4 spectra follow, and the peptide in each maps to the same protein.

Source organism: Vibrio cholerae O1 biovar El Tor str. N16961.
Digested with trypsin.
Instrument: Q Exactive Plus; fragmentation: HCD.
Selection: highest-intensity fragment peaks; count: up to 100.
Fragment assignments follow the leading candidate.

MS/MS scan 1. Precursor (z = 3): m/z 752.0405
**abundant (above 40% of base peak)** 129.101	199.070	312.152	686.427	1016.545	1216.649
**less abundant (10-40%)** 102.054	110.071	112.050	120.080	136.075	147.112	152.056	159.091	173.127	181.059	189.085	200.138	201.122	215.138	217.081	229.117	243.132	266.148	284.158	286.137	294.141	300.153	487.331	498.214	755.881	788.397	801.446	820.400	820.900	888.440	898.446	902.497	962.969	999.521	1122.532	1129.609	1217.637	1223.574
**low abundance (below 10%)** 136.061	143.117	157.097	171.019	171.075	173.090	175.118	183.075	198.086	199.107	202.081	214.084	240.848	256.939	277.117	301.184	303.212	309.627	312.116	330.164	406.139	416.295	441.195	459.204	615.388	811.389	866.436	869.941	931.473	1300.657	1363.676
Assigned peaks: {"y1": 147.112, "y2": 303.212, "y3": 416.295, "y4": 487.331, "y5": 615.388, "y6": 686.427, "y7": 801.446, "y8": 902.497, "y9": 1016.545, "y10": 1129.609, "y11": 1216.649, "y12": 1363.676, "y13(2+)": 755.881, "y14(2+)": 820.400, "y15(2+)": 869.941, "y16(2+)": 898.446, "y17(2+)": 962.969, "b2": 217.081, "b3": 330.164, "b4": 459.204, "y1-18": 129.101, "y3-17(2+)": 200.138, "y9-17": 999.521, "y14-18(2+)": 811.389, "b2-18": 199.070, "b3-18": 312.152, "b4-18": 441.195, "b5-18": 498.214, "a1": 102.054, "a2": 189.085, "internal GV": 157.097, "internal SI-28": 173.127, "internal SI": 201.122, "internal IE-28": 215.138, "internal VE": 229.117, "internal IE": 243.132, "internal EF": 277.117, "internal EGV": 286.137, "internal IEG": 300.153, "immonium F": 120.080, "y14(2+) iso1": 820.900}
Likeliest peptide: ESIEGVEFM(+15.99)SINTDAQALRK - 0.99

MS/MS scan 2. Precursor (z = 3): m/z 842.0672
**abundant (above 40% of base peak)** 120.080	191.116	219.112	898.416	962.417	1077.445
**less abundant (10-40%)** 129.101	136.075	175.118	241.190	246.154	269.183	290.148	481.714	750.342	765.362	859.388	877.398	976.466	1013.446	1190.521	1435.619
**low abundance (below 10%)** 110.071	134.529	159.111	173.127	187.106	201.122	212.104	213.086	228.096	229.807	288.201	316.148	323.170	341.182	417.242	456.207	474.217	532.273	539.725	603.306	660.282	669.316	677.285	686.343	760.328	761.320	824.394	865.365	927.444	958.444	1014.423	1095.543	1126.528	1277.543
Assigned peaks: {"y1": 175.118, "y2": 288.201, "y3": 417.242, "y4": 532.273, "y5": 603.306, "y6": 750.342, "y7": 865.365, "y8": 962.417, "y8(2+)": 481.714, "y9": 1077.445, "y10": 1190.521, "y13": 1435.619, "y15(2+)": 824.394, "b2": 219.112, "b3": 290.148, "b7": 677.285, "b9": 877.398, "b10": 976.466, "y6-64": 686.343, "y8-64": 898.416, "y9-64": 1013.446, "y10-64": 1126.528, "b8-18": 760.328, "b9-18": 859.388, "a2": 191.116, "internal TV-28": 173.127, "internal TV": 201.122, "internal DP": 213.086, "internal SLD": 316.148, "immonium F": 120.080}
Likeliest peptide: AFASDNATVVIGTSLDPDM(+15.99)ADEIR - 0.99

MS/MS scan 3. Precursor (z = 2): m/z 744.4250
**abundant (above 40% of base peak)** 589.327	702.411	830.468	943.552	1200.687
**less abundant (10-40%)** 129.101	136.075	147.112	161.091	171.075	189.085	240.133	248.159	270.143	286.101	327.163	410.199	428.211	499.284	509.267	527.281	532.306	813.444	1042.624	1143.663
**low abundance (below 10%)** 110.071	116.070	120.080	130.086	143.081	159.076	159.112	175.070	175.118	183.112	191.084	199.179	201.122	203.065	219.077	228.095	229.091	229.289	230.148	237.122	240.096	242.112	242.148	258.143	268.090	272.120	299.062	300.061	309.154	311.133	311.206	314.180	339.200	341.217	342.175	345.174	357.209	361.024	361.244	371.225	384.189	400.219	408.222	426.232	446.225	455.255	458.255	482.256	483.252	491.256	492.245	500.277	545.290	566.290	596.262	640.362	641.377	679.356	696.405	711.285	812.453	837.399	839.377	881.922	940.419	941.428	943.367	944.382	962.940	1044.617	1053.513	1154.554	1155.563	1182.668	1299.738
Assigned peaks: {"y1": 147.112, "y2": 248.159, "y3": 361.244, "y5": 532.306, "y6": 589.327, "y7": 702.411, "y8": 830.468, "y9": 943.552, "y10": 1042.624, "y11": 1143.663, "y12": 1200.687, "b2": 189.085, "b4": 345.174, "b5": 446.225, "b6": 545.290, "y1-18": 129.101, "y1-17": 130.086, "y2-18": 230.148, "y4-17": 458.255, "y8-18": 812.453, "y8-17": 813.444, "y12-18": 1182.668, "y13-18(2+)": 641.377, "b2-18": 171.075, "b3-18": 270.143, "b4-18": 327.163, "b5-18": 428.211, "b6-18": 527.281, "b7-18": 640.362, "a2": 161.091, "internal GT": 159.076, "internal TV-18": 183.112, "internal TV": 201.122, "internal GGN": 229.091, "internal VGT-18": 240.133, "internal IQ": 242.148, "internal VGT": 258.143, "internal VIQ": 341.217, "internal IGGN": 342.175, "internal VGTV": 357.209, "internal GTVI": 371.225}
Likeliest peptide: TSVGTVIQIGGNITK - 0.99

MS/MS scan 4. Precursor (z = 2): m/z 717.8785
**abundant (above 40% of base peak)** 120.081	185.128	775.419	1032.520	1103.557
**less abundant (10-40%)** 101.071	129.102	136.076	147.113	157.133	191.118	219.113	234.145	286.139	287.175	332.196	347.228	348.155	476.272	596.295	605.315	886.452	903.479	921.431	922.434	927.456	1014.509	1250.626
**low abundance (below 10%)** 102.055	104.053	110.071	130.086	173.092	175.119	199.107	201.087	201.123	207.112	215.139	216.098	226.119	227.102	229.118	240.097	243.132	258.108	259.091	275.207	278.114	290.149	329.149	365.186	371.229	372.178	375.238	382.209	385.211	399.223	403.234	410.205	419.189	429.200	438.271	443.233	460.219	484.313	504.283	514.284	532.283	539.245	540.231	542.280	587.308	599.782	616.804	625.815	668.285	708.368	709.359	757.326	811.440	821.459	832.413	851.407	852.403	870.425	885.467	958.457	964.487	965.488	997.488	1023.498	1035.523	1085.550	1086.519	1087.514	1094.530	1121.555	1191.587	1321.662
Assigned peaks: {"y1": 147.113, "y2": 234.145, "y3": 347.228, "y4": 476.272, "y5": 605.315, "y7": 775.419, "y8": 903.479, "y9": 1032.520, "y10": 1103.557, "y11": 1250.626, "y11(2+)": 625.815, "y12": 1321.662, "b2": 185.128, "b3": 332.196, "b4": 403.234, "y1-18": 129.102, "y1-17": 130.086, "y5-18": 587.308, "y8-18": 885.467, "y8-17": 886.452, "y8-18(2+)": 443.233, "y9-18": 1014.509, "y10-18": 1085.550, "a2": 157.133, "a4": 375.238, "precursor-17(2+)": 709.359, "internal AE-28": 173.092, "internal AF-28": 191.118, "internal AE": 201.087, "internal LS": 201.123, "internal IE-28": 215.139, "internal AF": 219.113, "internal EQ-18": 240.097, "internal IE": 243.132, "internal EQ": 258.108, "internal EE": 259.091, "internal AFA": 290.149, "internal FAE": 348.155, "internal IEE": 372.178, "internal AFAE": 419.189, "internal GIEE": 429.200, "immonium Q": 101.071, "immonium E": 102.055, "immonium F": 120.081}
Likeliest peptide: LAFAEQGIEELSK - 0.99

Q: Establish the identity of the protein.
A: Cell division protein FtsZ (ftsZ, Q9KPH1).

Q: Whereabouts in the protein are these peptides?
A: ESIEGVEFMSINTDAQALRK (33-52), TSVGTVIQIGGNITK (53-67), LAFAEQGIEELSK (144-156), AFASDNATVVIGTSLDPDMADEIR (285-308).

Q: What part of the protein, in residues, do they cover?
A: 72/398 residues (18%).